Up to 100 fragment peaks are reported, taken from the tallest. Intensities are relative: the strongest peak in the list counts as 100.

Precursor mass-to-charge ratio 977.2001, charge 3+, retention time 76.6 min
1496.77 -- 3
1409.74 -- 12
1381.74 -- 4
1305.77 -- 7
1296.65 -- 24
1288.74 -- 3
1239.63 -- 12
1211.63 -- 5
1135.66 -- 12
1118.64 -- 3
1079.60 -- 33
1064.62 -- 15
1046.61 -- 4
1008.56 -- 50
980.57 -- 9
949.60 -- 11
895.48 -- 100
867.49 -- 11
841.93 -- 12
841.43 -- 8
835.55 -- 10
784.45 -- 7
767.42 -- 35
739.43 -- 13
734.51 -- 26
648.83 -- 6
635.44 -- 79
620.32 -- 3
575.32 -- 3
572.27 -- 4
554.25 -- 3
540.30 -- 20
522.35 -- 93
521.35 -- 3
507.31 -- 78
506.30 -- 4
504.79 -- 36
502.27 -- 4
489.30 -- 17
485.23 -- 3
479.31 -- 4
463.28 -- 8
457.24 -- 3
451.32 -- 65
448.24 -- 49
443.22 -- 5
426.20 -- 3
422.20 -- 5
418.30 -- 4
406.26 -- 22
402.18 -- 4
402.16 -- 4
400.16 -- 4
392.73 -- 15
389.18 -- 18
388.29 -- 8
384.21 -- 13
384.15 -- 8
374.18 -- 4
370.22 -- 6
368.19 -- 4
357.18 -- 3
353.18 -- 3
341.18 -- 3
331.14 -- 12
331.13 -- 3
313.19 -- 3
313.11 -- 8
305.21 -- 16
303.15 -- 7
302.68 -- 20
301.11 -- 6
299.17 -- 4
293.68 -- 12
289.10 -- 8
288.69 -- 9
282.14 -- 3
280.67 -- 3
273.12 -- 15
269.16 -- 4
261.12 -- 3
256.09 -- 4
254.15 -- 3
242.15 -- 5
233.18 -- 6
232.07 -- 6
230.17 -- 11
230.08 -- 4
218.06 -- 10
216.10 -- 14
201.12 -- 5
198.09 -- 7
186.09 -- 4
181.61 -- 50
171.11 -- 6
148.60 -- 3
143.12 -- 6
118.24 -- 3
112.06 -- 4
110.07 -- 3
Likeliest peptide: [TMTpro]-TTPYQIAC[Carbamidomethyl]GISQGLADNTVIAK[TMTpro] - confident, 99%
Mass error: -3.1 ppm
Explained intensity: 70%
Bond coverage: 19 of 21
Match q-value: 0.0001
Precursor neutral mass: 2928.578 Da
Order not fixed by the main ion series: P3-Y4, G13-L14
Matched peaks: 451.32 y1 | 522.35 y2 | 635.44 y3 | 734.51 y4 | 835.55 y5 | 949.60 y6 | 1064.62 y7 | 1135.66 y8 | 1305.77 y10 | 406.26 b1 | 507.31 b2 | 767.42 b4 | 895.48 b5 | 1008.56 b6 | 1079.60 b7 | 1239.63 b8 | 1296.65 b9 | 1409.74 b10 | 1496.77 b11 | 1046.61 y7-H2O | 1118.64 y8-NH3 | 1288.74 y10-NH3 | 489.30 b2-H2O | 479.31 a2 | 739.43 a4 | 867.49 a5 | 980.57 a6 | 1211.63 a8 | 1381.74 a10 | 143.12 internal GI-CO | 171.11 internal GI | 186.09 internal QG | 198.09 internal SQ-H2O | 201.12 internal IS | 216.10 internal SQ | 218.06 internal C[Carbamidomethyl]G | 230.08 internal DN | 232.07 internal AC[Carbamidomethyl] | 242.15 internal QI | 261.12 internal PY | 273.12 internal SQG | 289.10 internal AC[Carbamidomethyl]G | 299.17 internal QGL | 301.11 internal ADN | 313.11 internal DNT-H2O | 313.19 internal QIA | 331.13 internal DNT | 331.14 internal C[Carbamidomethyl]GI | 357.18 internal GLAD | 389.18 internal PYQ | 402.16 internal ADNT | 402.18 internal IAC[Carbamidomethyl]G | 502.27 internal PYQI | 305.21 intact tag

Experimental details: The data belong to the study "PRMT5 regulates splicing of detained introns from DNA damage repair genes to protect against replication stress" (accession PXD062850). Organism of origin: Homo sapiens. Sample details: material: Merkel cell carcinoma cells. enzyme=trypsin. How were the spectra acquired? On Orbitrap Eclipse, using HCD.